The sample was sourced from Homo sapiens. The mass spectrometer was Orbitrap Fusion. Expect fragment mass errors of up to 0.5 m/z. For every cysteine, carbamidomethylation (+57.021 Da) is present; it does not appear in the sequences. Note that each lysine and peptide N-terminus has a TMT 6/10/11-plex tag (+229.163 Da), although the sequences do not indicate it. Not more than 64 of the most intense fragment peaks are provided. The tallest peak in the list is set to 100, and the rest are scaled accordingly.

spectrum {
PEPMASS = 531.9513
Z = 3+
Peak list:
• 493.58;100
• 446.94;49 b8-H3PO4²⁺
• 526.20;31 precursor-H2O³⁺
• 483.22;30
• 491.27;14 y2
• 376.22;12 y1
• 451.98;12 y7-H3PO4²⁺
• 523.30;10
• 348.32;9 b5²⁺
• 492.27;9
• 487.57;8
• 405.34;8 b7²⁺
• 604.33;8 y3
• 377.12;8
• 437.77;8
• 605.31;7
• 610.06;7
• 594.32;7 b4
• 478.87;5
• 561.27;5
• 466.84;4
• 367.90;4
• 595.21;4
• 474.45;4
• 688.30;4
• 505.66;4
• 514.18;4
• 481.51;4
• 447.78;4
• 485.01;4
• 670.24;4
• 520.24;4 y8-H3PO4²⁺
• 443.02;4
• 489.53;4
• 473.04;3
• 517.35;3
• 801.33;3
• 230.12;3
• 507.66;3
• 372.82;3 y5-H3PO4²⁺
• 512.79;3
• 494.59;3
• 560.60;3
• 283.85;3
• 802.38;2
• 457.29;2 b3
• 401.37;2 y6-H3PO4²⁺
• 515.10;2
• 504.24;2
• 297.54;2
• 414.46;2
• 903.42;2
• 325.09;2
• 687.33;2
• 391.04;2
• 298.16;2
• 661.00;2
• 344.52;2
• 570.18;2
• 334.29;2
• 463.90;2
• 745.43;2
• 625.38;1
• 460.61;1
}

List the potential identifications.
GLGHTGGT[+79.9663]LDK - 98%

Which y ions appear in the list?
y1, y2 and y3.

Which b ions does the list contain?
b3, b4, b5 and b7.